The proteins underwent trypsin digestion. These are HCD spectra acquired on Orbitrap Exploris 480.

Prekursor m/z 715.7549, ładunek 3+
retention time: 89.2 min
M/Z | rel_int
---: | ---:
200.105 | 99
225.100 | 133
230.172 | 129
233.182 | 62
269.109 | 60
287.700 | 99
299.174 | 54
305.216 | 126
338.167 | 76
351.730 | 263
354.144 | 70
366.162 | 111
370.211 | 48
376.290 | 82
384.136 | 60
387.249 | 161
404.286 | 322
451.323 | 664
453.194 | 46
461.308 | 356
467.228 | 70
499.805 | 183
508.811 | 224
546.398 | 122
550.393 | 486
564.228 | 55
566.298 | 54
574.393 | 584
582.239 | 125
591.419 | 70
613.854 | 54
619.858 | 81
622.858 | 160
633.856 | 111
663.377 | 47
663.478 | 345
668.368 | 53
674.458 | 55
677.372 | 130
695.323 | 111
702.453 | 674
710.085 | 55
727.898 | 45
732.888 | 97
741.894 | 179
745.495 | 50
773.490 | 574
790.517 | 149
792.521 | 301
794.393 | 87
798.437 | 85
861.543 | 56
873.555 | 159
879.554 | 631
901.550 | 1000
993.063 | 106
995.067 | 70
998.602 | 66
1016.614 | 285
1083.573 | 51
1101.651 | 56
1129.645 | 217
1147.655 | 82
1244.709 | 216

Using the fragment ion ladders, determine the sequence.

Given a precursor m/z of 715.7549 and a charge of 3+, the neutral mass equals 2144.243 Da.

We read the y series from the C-terminus, starting from water plus a proton (19.018):
y1 451.323: +432.305 = K(+304.21)
y2 550.393: +99.070 = V
y3 663.478: +113.085 = L/I
y4 792.521: +129.043 = E
y5 879.554: +87.033 = S
y6 1016.614: +137.060 = H
y7 1147.655: +131.041 = M
y8 1244.709: +97.054 = P
Last y ion to whole peptide (MH+): 900.54 = a gap (residues unknown)

b series, N-terminal end first, starting from the mass of a proton (1.007):
b1 404.286: +403.279 = V with the terminal +304.21
b2 461.308: +57.022 = G
b3 574.393: +113.085 = L/I
b4 702.453: +128.060 = Q
b5 773.490: +71.037 = A
b6 901.550: +128.060 = Q
b7 998.602: +97.052 = P
b8 1129.645: +131.043 = M

The spectrum is assigned to (+304.21)-VGLQAQPMHSELVK(+304.21), calculated mass 2144.227 Da. The masses do not tell L from I, so that choice is not read from the ladders.

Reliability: very high, 99%
Matched peaks: 451.323 is y1, 550.393 is y2, 663.478 is y3, 792.521 is y4, 879.554 is y5, 1016.614 is y6, 508.811 is y6 2+, 1147.655 is y7, 1244.709 is y8, 622.858 is y8 2+, 404.286 is b1, 461.308 is b2, 574.393 is b3, 702.453 is b4, 773.490 is b5, 901.550 is b6, 998.602 is b7, 1129.645 is b8, 633.856 is b9 2+, 677.372 is b10 2+, 741.894 is b11 2+, 798.437 is b12 2+, 861.543 is y5-H2O, 499.805 is y6-H2O 2+, 613.854 is y8-H2O 2+, 668.368 is b10-H2O 2+, 732.888 is b11-H2O 2+, 376.290 is a1, 546.398 is a3, 674.458 is a4, 745.495 is a5, 873.555 is a6, 1101.651 is a8, 710.085 is precursor-NH3 3+, 200.105 is int QA, 225.100 is int HS, 269.109 is int MH, 299.174 is int GLQ, 354.144 is int HSE, 366.162 is int PMH, 370.211 is int GLQA, 453.194 is int PMHS, 467.228 is int HSEL, 582.239 is int PMHSE, 695.323 is int PMHSEL, 305.216 is whole tag